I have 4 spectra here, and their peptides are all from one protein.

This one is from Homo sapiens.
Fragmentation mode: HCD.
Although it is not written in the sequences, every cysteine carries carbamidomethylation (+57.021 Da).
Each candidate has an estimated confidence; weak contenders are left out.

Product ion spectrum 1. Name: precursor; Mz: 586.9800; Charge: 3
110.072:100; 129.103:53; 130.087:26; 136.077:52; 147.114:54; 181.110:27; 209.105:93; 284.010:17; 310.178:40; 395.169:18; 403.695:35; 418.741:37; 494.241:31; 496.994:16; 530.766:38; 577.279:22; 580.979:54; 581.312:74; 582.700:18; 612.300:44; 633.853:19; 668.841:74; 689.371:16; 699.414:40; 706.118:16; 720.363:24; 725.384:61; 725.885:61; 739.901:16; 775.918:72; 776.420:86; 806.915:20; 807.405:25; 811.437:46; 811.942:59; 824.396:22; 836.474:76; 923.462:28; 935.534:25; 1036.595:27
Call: HAADVTQTVHYLLYK
Confidence: 99%
Assignments:
110.072:100 imm H; 129.103:53 y(1)-18; 130.087:26 y(1)-17; 136.077:52 imm Y; 147.114:54 y(1); 181.110:27 a(2); 209.105:93 b(2); 284.010:17 unknown; 310.178:40 y(2); 395.169:18 b(4); 403.695:35 b(8)-18^2; 418.741:37 y(6)^2; 494.241:31 b(5); 496.994:16 unknown; 530.766:38 b(10)^2; 577.279:22 b(6)-18; 580.979:54 p-18^3; 581.312:74 p-17^3; 582.700:18 unknown; 612.300:44 b(11)^2; 633.853:19 unknown; 668.841:74 b(12)^2; 689.371:16 unknown; 699.414:40 y(5); 706.118:16 unknown; 720.363:24 unknown; 725.384:61 b(13)^2; 725.885:61 b(13)^2 13C; 739.901:16 unknown; 775.918:72 y(13)^2; 776.420:86 y(13)^2 13C; 806.915:20 b(14)^2; 807.405:25 unknown; 811.437:46 y(14)^2; 811.942:59 y(14)^2 13C; 824.396:22 b(8); 836.474:76 y(6); 923.462:28 b(9); 935.534:25 y(7); 1036.595:27 y(8)

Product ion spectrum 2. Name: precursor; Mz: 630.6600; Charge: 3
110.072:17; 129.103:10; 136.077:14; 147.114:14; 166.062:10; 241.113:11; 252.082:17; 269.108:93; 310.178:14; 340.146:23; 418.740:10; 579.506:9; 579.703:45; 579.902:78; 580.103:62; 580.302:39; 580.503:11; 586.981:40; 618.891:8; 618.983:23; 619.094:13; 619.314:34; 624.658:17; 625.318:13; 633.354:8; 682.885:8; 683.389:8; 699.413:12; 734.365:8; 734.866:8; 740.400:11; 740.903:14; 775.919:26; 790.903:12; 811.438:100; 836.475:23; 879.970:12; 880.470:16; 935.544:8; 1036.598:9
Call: MHAADVTQTVHYLLYK
Confidence: 99%
Assignments:
110.072:17 imm H; 129.103:10 y(1)-18; 136.077:14 imm Y; 147.114:14 y(1); 166.062:10 unknown; 241.113:11 a(2); 252.082:17 unknown; 269.108:93 b(2); 310.178:14 y(2); 340.146:23 b(3); 418.740:10 y(6)^2; 579.506:9 unknown; 579.703:45 unknown; 579.902:78 unknown; 580.103:62 unknown; 580.302:39 unknown; 580.503:11 unknown; 586.981:40 y(15)^3; 618.891:8 unknown; 618.983:23 unknown; 619.094:13 unknown; 619.314:34 unknown; 624.658:17 p-18^3; 625.318:13 unknown; 633.354:8 y(10)^2; 682.885:8 y(11)^2; 683.389:8 y(11)^2 13C; 699.413:12 y(5); 734.365:8 b(13)^2; 734.866:8 b(13)^2 13C; 740.400:11 y(12)^2; 740.903:14 y(12)^2 13C; 775.919:26 y(13)^2; 790.903:12 b(14)^2; 811.438:100 y(14)^2; 836.475:23 y(6); 879.970:12 y(15)^2; 880.470:16 y(15)^2 13C; 935.544:8 y(7); 1036.598:9 y(8)

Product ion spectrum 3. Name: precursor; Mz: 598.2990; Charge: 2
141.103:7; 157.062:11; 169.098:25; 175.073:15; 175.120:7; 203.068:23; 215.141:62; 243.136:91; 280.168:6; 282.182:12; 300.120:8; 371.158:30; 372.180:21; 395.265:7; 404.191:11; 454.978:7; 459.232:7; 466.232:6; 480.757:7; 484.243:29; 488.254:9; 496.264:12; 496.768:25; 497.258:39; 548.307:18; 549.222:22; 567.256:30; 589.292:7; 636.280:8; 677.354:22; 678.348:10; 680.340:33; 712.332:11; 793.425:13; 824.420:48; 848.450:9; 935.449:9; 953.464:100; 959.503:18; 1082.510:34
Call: IEEFESNSLK
Confidence: 99%
Assignments:
141.103:7 unknown; 157.062:11 unknown; 169.098:25 unknown; 175.073:15 unknown; 175.120:7 unknown; 203.068:23 unknown; 215.141:62 a(2); 243.136:91 b(2); 280.168:6 unknown; 282.182:12 unknown; 300.120:8 unknown; 371.158:30 unknown; 372.180:21 b(3); 395.265:7 unknown; 404.191:11 unknown; 454.978:7 unknown; 459.232:7 unknown; 466.232:6 unknown; 480.757:7 unknown; 484.243:29 unknown; 488.254:9 unknown; 496.264:12 unknown; 496.768:25 unknown; 497.258:39 unknown; 548.307:18 y(5); 549.222:22 unknown; 567.256:30 unknown; 589.292:7 p-18^2; 636.280:8 unknown; 677.354:22 y(6); 678.348:10 unknown; 680.340:33 unknown; 712.332:11 unknown; 793.425:13 unknown; 824.420:48 y(7); 848.450:9 unknown; 935.449:9 y(8)-18; 953.464:100 y(8); 959.503:18 unknown; 1082.510:34 y(9)

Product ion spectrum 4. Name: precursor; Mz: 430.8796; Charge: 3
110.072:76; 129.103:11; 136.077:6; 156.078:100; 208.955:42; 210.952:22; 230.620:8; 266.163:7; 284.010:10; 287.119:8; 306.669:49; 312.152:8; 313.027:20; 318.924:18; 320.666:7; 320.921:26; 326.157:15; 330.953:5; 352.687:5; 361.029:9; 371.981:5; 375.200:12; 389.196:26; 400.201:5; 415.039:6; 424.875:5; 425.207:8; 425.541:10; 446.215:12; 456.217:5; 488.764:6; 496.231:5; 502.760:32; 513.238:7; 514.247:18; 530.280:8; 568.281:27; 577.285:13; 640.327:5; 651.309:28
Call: HKNPYHNLMH
Confidence: 99%
Assignments:
110.072:76 imm H; 129.103:11 unknown; 136.077:6 imm Y; 156.078:100 y(1); 208.955:42 unknown; 210.952:22 unknown; 230.620:8 b(4)-17^2; 266.163:7 b(2); 284.010:10 unknown; 287.119:8 y(2); 306.669:49 unknown; 312.152:8 b(5)-17^2; 313.027:20 unknown; 318.924:18 unknown; 320.666:7 b(5)^2; 320.921:26 unknown; 326.157:15 y(5)^2; 330.953:5 unknown; 352.687:5 unknown; 361.029:9 unknown; 371.981:5 unknown; 375.200:12 unknown; 389.196:26 b(6)^2; 400.201:5 y(3); 415.039:6 unknown; 424.875:5 p-18^3; 425.207:8 p-17^3; 425.541:10 p-17^3 13C; 446.215:12 b(7)^2; 456.217:5 y(7)^2; 488.764:6 unknown; 496.231:5 unknown; 502.760:32 b(8)^2; 513.238:7 y(8)^2; 514.247:18 y(4); 530.280:8 unknown; 568.281:27 b(9)^2; 577.285:13 y(9)^2; 640.327:5 b(5); 651.309:28 y(5)

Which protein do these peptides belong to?
Dual specificity calcium/calmodulin-dependent 3',5'-cyclic nucleotide phosphodiesterase 1C (PDE1C, Q14123).

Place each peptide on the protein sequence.
IEEFESNSLK (8-17), HKNPYHNLMH (223-232), MHAADVTQTVHYLLYK (231-246), HAADVTQTVHYLLYK (232-246).

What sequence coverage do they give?
Residues covered: 34; residues in the protein: 709; coverage: 5%.